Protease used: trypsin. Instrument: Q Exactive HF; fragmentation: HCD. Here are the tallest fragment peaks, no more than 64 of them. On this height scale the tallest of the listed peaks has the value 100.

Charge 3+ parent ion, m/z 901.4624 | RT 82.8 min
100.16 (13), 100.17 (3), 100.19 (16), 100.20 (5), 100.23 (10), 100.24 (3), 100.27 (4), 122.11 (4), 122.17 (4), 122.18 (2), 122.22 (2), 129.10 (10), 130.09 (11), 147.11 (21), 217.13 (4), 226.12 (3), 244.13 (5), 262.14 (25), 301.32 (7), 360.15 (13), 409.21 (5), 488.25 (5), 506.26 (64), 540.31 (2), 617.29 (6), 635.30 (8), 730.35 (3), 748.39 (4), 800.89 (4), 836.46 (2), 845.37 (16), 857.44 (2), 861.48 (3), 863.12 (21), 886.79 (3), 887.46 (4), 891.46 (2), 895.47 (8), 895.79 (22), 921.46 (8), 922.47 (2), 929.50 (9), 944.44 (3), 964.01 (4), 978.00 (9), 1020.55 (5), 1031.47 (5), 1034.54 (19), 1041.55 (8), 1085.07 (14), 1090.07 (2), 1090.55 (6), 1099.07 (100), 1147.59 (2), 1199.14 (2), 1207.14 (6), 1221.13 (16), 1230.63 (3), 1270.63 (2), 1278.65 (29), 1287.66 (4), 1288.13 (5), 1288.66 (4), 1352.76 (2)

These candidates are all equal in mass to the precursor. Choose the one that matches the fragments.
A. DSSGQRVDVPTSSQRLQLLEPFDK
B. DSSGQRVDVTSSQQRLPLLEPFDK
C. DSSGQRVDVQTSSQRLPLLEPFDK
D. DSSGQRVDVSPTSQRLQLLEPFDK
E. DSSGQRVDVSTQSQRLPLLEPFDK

DSSGQRVDVSPTSQRLQLLEPFDK (D). Matched b and y ions per candidate: 21 for A, 19 for B, 19 for C, 23 for D and 21 for E.

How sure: almost certain, 99%
Explained peaks:
b20 2+: 1099.07
y4: 506.26
b23 2+: 1278.65
y2: 262.14
parent-NH3 3+: 895.79
y1: 147.11
y23 3+: 863.12
b19 2+: 1034.54
b22 2+: 1221.13
b8: 845.37
PFD internal: 360.15
y1-NH3: 130.09
y1-H2O: 129.10
y16 2+: 929.50
b18 2+: 978.00
y5: 635.30
b17 2+: 921.46
parent-H2O 3+: 895.47
y21 2+: 1207.14
b20-NH3 2+: 1090.55
y5-H2O: 617.29
y3: 409.21
b10: 1031.47
y2-H2O: 244.13
y4-H2O: 488.25
b15 2+: 800.89
y6: 748.39
b9: 944.44
b7: 730.35
y7: 861.48
b21 2+: 1147.59
y14 2+: 836.46
b16 2+: 857.44
b20-H2O 2+: 1090.07